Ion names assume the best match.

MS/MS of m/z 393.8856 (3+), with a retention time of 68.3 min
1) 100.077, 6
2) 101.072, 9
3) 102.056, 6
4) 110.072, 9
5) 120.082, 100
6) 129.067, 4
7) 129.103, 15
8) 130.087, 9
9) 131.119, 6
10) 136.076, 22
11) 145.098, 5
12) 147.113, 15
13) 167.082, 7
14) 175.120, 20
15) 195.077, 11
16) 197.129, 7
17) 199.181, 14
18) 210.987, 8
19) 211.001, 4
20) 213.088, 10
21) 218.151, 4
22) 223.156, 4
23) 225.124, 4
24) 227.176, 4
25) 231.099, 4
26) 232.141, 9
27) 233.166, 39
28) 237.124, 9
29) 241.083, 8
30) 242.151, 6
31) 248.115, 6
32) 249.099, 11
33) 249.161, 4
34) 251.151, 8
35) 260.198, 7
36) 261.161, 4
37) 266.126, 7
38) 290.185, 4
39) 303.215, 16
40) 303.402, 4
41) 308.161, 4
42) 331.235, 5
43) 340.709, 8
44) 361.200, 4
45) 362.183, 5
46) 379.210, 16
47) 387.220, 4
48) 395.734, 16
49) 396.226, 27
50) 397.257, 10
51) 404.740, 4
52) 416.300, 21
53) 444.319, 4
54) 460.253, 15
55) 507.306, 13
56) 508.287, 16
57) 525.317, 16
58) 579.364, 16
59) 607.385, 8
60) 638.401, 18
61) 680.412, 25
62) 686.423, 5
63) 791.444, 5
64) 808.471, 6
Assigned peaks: 101.072 -> immonium Q | 102.056 -> a1 | 136.076 -> immonium Y | 175.120 -> y1 | 231.099 -> a2 | 241.083 -> b2-H2O | 290.185 -> y4²⁺ | 303.215 -> y2 | 340.709 -> y5²⁺ | 395.734 -> y6-H2O²⁺ | 396.226 -> y6-NH3²⁺ | 404.740 -> y6²⁺ | 416.300 -> y3 | 579.364 -> y4 | 680.412 -> y5 | 791.444 -> y6-NH3 | 808.471 -> y6
Hits:
- EEIQTYIKR (0.99)
Mods: none; Molecular formula: C52H86N14O17; Calculated mass: 1178.6295 Da; Share of listed intensity explained: 30%; Backbone bonds with an ion: 6 of 8; Protein match: Glycerol-3-phosphate dehydrogenase (Gpo1, Q7K569); Location: 617-625; Neutral mass: 1178.635 Da

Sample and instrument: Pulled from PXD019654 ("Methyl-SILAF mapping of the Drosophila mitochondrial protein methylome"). The sample analysed here came from Drosophila melanogaster. Enzyme used for proteolysis: trypsin. Spectra were acquired by HCD fragmentation.